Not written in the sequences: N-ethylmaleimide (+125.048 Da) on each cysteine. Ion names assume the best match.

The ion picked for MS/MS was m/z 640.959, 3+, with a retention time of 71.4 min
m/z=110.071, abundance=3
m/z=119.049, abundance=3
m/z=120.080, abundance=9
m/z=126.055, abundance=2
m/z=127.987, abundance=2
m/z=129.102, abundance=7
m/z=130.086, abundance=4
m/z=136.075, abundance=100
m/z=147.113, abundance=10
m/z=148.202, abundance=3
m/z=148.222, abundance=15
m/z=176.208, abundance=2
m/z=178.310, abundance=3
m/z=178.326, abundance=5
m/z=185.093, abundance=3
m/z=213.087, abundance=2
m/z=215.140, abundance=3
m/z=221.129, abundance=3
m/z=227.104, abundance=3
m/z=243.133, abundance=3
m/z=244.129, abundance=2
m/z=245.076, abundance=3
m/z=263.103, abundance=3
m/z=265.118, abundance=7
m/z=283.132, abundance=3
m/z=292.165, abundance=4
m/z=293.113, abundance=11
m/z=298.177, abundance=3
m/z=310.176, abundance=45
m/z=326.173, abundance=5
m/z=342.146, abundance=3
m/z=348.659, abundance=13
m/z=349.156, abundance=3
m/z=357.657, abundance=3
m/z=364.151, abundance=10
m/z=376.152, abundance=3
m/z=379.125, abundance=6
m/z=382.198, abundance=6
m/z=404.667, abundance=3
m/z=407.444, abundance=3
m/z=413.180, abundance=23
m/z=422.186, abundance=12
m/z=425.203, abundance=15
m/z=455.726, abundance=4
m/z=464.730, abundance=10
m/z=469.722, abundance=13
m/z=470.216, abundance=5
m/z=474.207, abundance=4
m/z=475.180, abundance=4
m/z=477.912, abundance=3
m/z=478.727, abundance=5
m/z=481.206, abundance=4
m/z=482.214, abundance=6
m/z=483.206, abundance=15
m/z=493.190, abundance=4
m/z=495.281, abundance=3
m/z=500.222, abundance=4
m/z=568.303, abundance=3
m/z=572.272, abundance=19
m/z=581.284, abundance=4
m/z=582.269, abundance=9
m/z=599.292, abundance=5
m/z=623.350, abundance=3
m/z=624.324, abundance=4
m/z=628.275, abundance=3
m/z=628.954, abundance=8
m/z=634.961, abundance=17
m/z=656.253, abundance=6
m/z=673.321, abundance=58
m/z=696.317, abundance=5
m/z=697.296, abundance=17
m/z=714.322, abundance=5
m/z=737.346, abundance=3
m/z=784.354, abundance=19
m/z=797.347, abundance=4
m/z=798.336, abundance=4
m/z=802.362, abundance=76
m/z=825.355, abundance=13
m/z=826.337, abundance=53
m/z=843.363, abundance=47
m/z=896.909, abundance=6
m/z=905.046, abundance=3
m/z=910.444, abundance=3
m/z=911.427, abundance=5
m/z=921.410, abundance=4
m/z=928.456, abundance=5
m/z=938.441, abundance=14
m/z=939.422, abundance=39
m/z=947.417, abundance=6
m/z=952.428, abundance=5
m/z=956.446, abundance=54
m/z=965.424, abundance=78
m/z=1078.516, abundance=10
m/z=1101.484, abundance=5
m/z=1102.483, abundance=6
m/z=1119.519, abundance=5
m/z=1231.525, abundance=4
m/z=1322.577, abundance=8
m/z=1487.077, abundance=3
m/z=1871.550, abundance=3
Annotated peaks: y1 +K 147.113; y2 +Y 310.176; y3 +D 425.203; y4 +F 572.272; y5 +T 673.321; y6 +E 802.362; y7 +Y 965.424; y8 +L 1078.516; y10 +DE 1322.577; y14 2+ 896.909; b4 500.222; b5 +V 599.292; b6 +D 714.322; b7 +E 843.363; b7 2+ 422.186; b8 +L 956.446; b8 2+ 478.727; b9 +Y 1119.519; y1-H2O 129.102; y1-NH3 130.086; y2-H2O 292.165; y6-H2O 784.354; y7-H2O 947.417; y7-H2O 2+ 474.207; b4-H2O 482.214; b5-H2O 581.284; b5-NH3 582.269; b6-H2O 696.317; b6-NH3 697.296; b6-H2O 2+ 348.659; b7-H2O 825.355; b7-NH3 826.337; b7-H2O 2+ 413.180; b8-H2O 938.441; b8-NH3 939.422; b8-H2O 2+ 469.722; b8-NH3 2+ 470.216; b9-NH3 1102.483; b10-NH3 1231.525; b13-H2O 2+ 797.347; a8 928.456; precursor-H2O 3+ 634.961; int EL-CO 215.140; int EL 243.133; int DE 245.076; int FD 263.103; int YE-CO 265.118; int YE 293.113; int TFD 364.151; int HVDE 481.206; int ETFD 493.190; imm H 110.071; imm F 120.080; imm Y 136.075
Plausible peptides:
- QSFHVDELYETFDYK, 0.99
Chemical formula: C89H121N19O29 | Calculated mass: 1919.8578 Da | Precursor neutral mass: 1919.855 Da | Order not shown by the fragments: S2-H4

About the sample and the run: Species in the dataset: Yarrowia lipolytica and Rhodotorula toruloides. Recorded for this sample: strain: IFO0880; material: cells; method: label-free data-dependent acquisition, Orbitrap Fusion Lumos. The digest was prepared with trypsin. Peptide fragmentation: HCD.